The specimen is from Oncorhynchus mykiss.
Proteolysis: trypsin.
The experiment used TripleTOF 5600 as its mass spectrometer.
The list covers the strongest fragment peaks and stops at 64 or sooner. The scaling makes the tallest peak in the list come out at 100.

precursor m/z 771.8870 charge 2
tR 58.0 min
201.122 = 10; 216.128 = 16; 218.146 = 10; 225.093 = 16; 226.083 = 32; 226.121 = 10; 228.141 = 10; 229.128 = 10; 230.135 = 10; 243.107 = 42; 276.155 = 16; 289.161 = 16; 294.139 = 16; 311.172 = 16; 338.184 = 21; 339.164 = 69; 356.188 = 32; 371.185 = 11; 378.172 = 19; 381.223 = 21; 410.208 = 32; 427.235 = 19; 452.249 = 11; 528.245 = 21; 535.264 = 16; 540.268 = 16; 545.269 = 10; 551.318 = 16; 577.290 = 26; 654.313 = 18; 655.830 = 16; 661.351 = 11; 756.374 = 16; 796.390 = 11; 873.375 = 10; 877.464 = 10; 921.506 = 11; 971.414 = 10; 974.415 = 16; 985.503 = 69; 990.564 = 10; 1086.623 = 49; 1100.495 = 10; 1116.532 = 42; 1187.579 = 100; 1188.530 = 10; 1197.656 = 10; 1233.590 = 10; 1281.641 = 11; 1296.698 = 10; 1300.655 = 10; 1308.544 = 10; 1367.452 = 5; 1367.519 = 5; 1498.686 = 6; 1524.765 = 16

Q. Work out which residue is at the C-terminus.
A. It is lysine (K).

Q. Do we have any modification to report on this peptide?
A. Nope.

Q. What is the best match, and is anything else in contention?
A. QNIAMGYVDVAYAK
Match confidence: confident
Alternatives: none in contention

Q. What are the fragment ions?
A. 1187.579 = y11 | 985.503 = y9 | 339.164 = b3-NH3 | 243.107 = b2 | 1116.532 = y10 | 356.188 = b3 | 410.208 = b4-NH3 | 226.083 = b2-NH3 | 338.184 = b3-H2O | 427.235 = b4 | 551.318 = y5 | 540.268 = b5-H2O | 452.249 = y4 | 201.122 = y2-NH3 | 218.146 = y2 | 1300.655 = y12

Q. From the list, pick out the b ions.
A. b2, b3 and b4.

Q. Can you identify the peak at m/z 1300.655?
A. The annotation at m/z 1300.655 is y12, which stands for the last 12 residues (IAMGYVDVAYAK), charge 1+.

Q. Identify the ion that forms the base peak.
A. The ion observed at m/z 1187.579 is y11. It represents the last 11 residues (AMGYVDVAYAK), charge 1+.

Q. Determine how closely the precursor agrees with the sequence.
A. The mass error is +3.0 ppm, as the calculated m/z is 771.8847.